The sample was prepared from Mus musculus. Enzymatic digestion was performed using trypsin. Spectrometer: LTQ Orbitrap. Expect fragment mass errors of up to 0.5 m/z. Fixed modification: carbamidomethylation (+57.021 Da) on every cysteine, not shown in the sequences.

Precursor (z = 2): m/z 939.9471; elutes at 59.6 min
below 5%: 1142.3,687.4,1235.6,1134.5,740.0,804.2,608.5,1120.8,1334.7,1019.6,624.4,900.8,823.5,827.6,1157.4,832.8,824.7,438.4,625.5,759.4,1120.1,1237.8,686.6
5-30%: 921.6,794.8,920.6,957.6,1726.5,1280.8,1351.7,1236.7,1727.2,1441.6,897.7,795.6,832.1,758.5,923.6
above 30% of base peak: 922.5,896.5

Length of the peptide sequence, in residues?
It contains 17 residues.

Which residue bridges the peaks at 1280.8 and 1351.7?
The observed gap, 70.9, agrees with the residue mass of alanine (A), 71.0.

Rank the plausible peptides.
ADIEVACYGYEGIDAVK(+6)
Probability correct: 0.99

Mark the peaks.
y4 438.4; y6 608.5; y9 957.6; y11 1280.8; y12 1351.7; b8 922.5; b13 1441.6; y12-NH3 1334.7; b8 isotope 923.6

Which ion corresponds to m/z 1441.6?
The peak at m/z 1441.6 belongs to b13, i.e. the first 13 residues (ADIEVACYGYEGI), charge 1+.

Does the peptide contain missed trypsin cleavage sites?
There are none.

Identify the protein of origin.
Eukaryotic translation initiation factor 2 subunit 1 (Eif2s1, Q6ZWX6), residues 193 to 209.